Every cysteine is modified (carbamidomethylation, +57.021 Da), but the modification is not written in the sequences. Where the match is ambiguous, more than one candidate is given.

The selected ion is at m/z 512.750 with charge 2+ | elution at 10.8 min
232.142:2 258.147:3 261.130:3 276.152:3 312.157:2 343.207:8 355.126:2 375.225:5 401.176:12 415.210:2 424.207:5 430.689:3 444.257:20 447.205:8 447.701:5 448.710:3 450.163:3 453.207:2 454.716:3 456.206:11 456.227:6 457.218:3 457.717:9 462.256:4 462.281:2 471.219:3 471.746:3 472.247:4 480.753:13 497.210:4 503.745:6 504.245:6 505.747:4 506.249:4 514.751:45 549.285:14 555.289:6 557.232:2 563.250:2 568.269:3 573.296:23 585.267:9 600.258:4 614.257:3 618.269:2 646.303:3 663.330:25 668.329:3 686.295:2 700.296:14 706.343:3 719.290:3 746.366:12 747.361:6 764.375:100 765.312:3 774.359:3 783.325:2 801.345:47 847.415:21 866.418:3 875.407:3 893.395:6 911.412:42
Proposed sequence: IM[Oxidation]TNSSVEK
Estimated confidence: 99%
Mods: oxidation on M2 | Chemical formula: C41H73N11O17S | Monoisotopic mass: 1023.4907 Da | Matched intensity: 51% | Precursor neutral mass: 1023.485 Da | Stretches of unproven order: E8-K9
Fragment ions:
232.142 2 ?
258.147 3 y2-H2O
261.130 3 b2
276.152 3 y2
312.157 2 ?
343.207 8 ?
355.126 2 ?
375.225 5 y3
401.176 12 ?
415.210 2 ?
424.207 5 ?
430.689 3 ?
444.257 20 ?
447.205 8 y8-H2O++
447.701 5 y8-NH3++
448.710 3 ?
450.163 3 internal M[Oxidation]TNS
453.207 2 ?
454.716 3 ?
456.206 11 y8++
456.227 6 ?
457.218 3 ?
457.717 9 ?
462.256 4 y4
462.281 2 ?
471.219 3 ?
471.746 3 ?
472.247 4 ?
480.753 13 parent-CH4SO++
497.210 4 ?
503.745 6 parent-H2O++
504.245 6 parent-NH3++
505.747 4 ?
506.249 4 ?
514.751 45 ?
549.285 14 y5
555.289 6 ?
557.232 2 ?
563.250 2 b5
568.269 3 ?
573.296 23 ?
585.267 9 ?
600.258 4 ?
614.257 3 ?
618.269 2 ?
646.303 3 y6-NH3
663.330 25 y6
668.329 3 ?
686.295 2 ?
700.296 14 ?
706.343 3 ?
719.290 3 ?
746.366 12 y7-H2O
747.361 6 y7-NH3
764.375 100 y7
765.312 3 ?
774.359 3 ?
783.325 2 ?
801.345 47 ?
847.415 21 y8-CH4SO
866.418 3 ?
875.407 3 ?
893.395 6 y8-H2O
911.412 42 y8

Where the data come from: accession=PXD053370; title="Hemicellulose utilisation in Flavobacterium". Biological source: Flavobacterium sp. F52. Conditions of this sample: strain: DSM2064 (UW101); material: whole cells; medium: minimal A medium with glucose. The digesting enzyme was trypsin. These spectra were measured on Orbitrap Fusion.